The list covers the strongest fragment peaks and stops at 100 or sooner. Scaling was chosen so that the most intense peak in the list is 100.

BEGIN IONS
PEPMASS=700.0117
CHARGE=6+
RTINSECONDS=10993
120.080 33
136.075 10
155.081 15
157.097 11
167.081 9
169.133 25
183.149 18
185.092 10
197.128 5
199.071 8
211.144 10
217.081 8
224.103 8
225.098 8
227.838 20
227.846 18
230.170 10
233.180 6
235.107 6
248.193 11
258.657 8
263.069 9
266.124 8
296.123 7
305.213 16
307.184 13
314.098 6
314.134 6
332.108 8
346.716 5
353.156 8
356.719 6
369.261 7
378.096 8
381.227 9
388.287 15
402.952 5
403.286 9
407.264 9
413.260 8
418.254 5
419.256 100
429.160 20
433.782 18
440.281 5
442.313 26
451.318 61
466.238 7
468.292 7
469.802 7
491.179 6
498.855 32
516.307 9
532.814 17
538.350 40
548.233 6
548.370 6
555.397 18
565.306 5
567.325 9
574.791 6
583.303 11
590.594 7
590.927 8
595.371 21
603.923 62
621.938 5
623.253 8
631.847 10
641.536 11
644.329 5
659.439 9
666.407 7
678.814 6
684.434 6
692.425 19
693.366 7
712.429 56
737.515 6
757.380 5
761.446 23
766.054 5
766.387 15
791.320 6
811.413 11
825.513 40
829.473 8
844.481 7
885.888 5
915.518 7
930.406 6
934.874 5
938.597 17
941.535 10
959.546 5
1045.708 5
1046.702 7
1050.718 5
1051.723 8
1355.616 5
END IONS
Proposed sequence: [+304.2071]-NPPVLIM[+15.9949]NDSEGPVPSEDFSGAVLSHQPTS[+79.9663]PGSK[+304.2071] (probable, 90%)
PTMs: a TMTpro tag on the N-terminus, oxidation on M7, phosphorylation on S30 and a TMTpro tag on K34 | Formula: C167[13C]14H287N42[15N]4O63PS | Calculated monoisotopic mass: 4194.0478 Da | Mass error: -5.1 ppm | Bond coverage: 10 of 33 | Stretches of unproven order: P3-V4, M7-A22, V23-S30
Fragment annotation: {"F immonium": 120.08, "internal PSE-H2O": 296.12, "intact tag": 305.21, "internal DSE-H2O": 314.10, "internal PSE": 314.13, "internal DSE": 332.11, "y(4) 2+": 346.72, "internal SHQ": 353.16, "y(5)-H3PO4 2+": 381.23, "internal PPVL": 407.26, "b(1)": 419.26, "internal PSED": 429.16, "y(1)": 451.32, "internal LSHQ": 466.24, "b(2)": 516.31, "y(2)": 538.35, "y(3)": 595.37, "a(4)": 684.43, "y(4)": 692.43, "b(4)": 712.43, "y(5)-H3PO4": 761.45, "y(12) 2+": 811.41, "b(5)": 825.51, "b(6)": 938.60, "y(7)-H3PO4": 959.55}

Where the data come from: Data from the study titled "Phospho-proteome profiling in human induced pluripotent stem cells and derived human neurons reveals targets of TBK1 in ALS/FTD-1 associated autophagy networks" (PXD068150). Material from Homo sapiens was analysed. The sample: method: TMTpro 18-plex, Orbitrap HCD MS2. The protease used was trypsin. The experiment used HCD for fragmentation.